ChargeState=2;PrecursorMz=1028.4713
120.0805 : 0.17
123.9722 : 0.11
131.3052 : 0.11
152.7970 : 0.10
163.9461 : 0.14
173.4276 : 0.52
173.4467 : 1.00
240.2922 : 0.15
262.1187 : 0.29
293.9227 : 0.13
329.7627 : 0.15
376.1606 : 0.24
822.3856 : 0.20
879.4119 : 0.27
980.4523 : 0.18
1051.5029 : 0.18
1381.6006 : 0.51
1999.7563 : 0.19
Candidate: NFNWIGDSAATGPC[+57.0215]SLSMK
Posterior probability: 90%
PTMs: carbamidomethylation on C14 | Calculated mass: 2054.9190 Da | Intensity explained: 44% | Bonds covered: 7 of 18 | Protein's organism: Mus musculus | Precursor neutral mass: 2054.928 Da | Residues the ladder does not order: N1-F2, W4-I5, G6-A9, P13-K19
Ion assignments: [(120.0805, "immonium F"), (262.1187, "b2+"), (376.1606, "b3+"), (822.3856, "y7+"), (879.4119, "y8+"), (980.4523, "y9+"), (1051.5029, "y10+"), (1381.6006, "y14+")]

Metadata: The sample comes from Mus musculus. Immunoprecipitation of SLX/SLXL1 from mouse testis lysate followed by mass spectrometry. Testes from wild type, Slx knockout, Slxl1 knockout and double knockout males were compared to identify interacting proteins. Proteins were digested with trypsin. Fragmentation technique: HCD.